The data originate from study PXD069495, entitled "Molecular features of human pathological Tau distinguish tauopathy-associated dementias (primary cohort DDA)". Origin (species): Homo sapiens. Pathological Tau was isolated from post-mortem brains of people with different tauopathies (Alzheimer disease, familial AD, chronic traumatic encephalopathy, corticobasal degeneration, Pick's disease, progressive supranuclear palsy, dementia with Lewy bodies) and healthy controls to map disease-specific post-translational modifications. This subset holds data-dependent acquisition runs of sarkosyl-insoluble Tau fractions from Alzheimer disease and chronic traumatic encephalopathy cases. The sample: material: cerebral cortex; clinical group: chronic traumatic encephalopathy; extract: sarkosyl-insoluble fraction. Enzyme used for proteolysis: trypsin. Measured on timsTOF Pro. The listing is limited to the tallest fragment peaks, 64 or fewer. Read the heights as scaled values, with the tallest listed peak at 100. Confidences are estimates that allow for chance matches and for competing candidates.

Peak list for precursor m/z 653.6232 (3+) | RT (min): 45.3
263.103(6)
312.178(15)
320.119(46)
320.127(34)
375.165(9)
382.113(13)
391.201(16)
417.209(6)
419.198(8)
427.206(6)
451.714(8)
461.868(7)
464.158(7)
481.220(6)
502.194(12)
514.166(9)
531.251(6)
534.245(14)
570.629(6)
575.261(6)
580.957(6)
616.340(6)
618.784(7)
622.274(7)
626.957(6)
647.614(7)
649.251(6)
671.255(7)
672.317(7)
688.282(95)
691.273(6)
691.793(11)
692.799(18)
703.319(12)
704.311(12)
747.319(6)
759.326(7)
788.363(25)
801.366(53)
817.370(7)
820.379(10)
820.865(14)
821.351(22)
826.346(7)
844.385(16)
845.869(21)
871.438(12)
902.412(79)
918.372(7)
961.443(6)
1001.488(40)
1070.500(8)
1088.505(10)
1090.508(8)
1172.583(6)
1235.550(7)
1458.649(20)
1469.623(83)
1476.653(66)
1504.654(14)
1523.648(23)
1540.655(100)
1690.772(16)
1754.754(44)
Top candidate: GFDVASM(+15.99)M(+15.99)SVTLSC(+71.04)DHR (99%)
Modifications: oxidation on M7, oxidation on M8 and propionamide on C14
Calculated monoisotopic mass: 1957.8332 Da
Mass error: +7.4 ppm
Backbone bonds with an ion: 13 of 16
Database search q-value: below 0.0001
Source protein: Dihydrolipoyllysine-residue acetyltransferase component of pyruvate dehydrogenase complex, mitochondrial (DLAT, P10515)
Observed mass: 1957.848 Da
Order not fixed by the main ion series: G1-F2, S13-C14, H16-R17
Ion assignments: 263.103: internal FD, 312.178: y2, 320.127: b3, 382.113: internal SM(+15.99)M(+15.99), 391.201: a4, 419.198: b4, 427.206: y3, 451.714: y7(2+), 647.614: precursor-H2O(3+), 671.255: y5-NH3, 688.282: y5, 691.793: y11(2+), 788.363: y14-CH4SO(2+), 801.366: y6, 820.379: y14(2+), 902.412: y7, 1001.488: y8, 1070.500: y9-H2O, 1088.505: y9, 1235.550: y10, 1469.623: y12, 1476.653: y13-CH4SO, 1523.648: y13-NH3, 1540.655: y13, 1754.754: y15